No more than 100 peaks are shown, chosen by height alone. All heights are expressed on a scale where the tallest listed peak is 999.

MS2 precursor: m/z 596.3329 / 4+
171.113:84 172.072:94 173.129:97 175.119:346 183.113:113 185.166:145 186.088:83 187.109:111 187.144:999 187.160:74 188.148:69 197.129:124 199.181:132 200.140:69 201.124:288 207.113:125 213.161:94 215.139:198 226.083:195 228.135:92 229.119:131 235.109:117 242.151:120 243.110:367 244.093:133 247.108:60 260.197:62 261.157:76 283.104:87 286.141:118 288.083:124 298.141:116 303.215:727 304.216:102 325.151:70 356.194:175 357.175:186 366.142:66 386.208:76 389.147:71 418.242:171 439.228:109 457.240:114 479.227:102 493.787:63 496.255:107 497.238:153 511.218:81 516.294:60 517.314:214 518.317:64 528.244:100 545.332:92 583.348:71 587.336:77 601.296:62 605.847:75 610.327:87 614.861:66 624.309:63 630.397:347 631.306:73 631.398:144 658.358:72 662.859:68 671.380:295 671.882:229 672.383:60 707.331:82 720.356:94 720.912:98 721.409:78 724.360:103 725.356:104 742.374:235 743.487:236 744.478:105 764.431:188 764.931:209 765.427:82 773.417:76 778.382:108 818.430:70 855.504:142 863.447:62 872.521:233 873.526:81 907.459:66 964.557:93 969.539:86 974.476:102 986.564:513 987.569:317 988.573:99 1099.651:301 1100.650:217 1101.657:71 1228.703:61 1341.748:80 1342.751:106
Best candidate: TIGNAGLDISVNQLNEIIVDKR
Confidence in the match: almost certain
Other possibilities: n/a
PTMs: none
Intensity explained: 79%
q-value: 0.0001
Order not fixed by the main ion series: T1-I2, G3-N4, G6-D8, N12-Q13
Ions assigned: a(2) 187.144 | y(2) 303.215 | y(8) 986.564 | int NQ 243.110 | y(5) 630.397 | y(1) 175.119 | y(8) iso1 987.569 | y(9) 1099.651 | y(11)^2 671.380 | int IS 201.124 | y(6) 743.487 | b(8) 742.374 | y(7) 872.521 | y(11)^2 iso1 671.882 | y(9) iso1 1100.650 | y(4) 517.314 | y(13)^2 iso1 764.931 | b(2) 215.139 | int NE-H2O 226.083 | y(13)^2 764.431 | int LNE 357.175 | int NQL 356.194 | y(3) 418.242 | b(6)-NH3 497.238 | int IV-CO 185.166 | y(5) iso1 631.398 | y(7)-NH3 855.504 | int NE 244.093 | int LD 229.119 | b(2)-H2O 197.129 | int QL 242.151 | int GLD 286.141 | b(5) 457.240 | int IS-H2O 183.113 | int SV 187.109 | b(5)-H2O 439.228 | b(6)-H2O 496.255 | y(11) iso1 1342.751 | b(8)-NH3 725.356 | b(8)-H2O 724.360 | y(2) iso1 304.216 | y(8) iso2 988.573 | y(12)^2 720.912 | int IS-CO 173.129 | int GN 172.072 | int IV 213.161 | int LN 228.135 | b(7)-NH3 610.327 | y(8)-NH3 969.539 | int IG 171.113 | int NA 186.088 | y(13)^2 iso2 765.427 | y(7) iso1 873.526 | y(11) 1341.748 | y(12)^2 iso1 721.409 | b(4) 386.208 | y(10)-NH3^2 605.847 | y(9) iso2 1101.657 | int LN-CO 200.140 | a(2) iso1 188.148 | y(11)-NH3^2 662.859 | y(4) iso1 518.317 | y(8)^2 493.787 | y(11)^2 iso2 672.383

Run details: Protease used: trypsin. The fragmentation method was HCD.